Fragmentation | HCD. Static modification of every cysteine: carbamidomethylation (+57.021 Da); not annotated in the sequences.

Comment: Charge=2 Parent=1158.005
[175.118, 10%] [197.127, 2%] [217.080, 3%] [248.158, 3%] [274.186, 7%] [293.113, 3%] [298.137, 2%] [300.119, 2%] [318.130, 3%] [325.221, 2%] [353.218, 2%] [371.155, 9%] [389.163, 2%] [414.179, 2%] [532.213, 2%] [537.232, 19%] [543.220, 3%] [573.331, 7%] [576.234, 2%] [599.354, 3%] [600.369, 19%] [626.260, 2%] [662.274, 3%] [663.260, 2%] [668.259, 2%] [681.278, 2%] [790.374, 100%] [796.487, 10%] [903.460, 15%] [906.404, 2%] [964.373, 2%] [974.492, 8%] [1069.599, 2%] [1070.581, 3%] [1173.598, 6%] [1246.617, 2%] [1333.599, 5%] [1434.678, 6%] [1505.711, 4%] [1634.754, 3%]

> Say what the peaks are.
y2 +TK 248.158 | y4 +CE 537.232 | y7 +PGV 790.374 | y8 +L 903.460 | y9 +A 974.492 | y11 +AQ 1173.598 | y12 +C 1333.599 | y13 +T 1434.678 | y14 +A 1505.711 | y15 +E 1634.754 | b2 +SE 217.080 | b3 +T 318.130 | b4 +A 389.163 | b6 +YE 681.278 | b3-18 300.119 | b4-18 371.155 | b6-18 663.260 | b9-18 964.373 | YE internal 293.113 | PGVC internal 414.179 | PGVCE internal 543.220

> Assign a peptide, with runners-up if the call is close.
SETAYEEATCAQALPGVCETK
Chance of being right: 99%

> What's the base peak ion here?
Identity of m/z 790.374: y7 - the last 7 residues (PGVCETK), charge 1+.

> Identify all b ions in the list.
b2, b3, b4 and b6.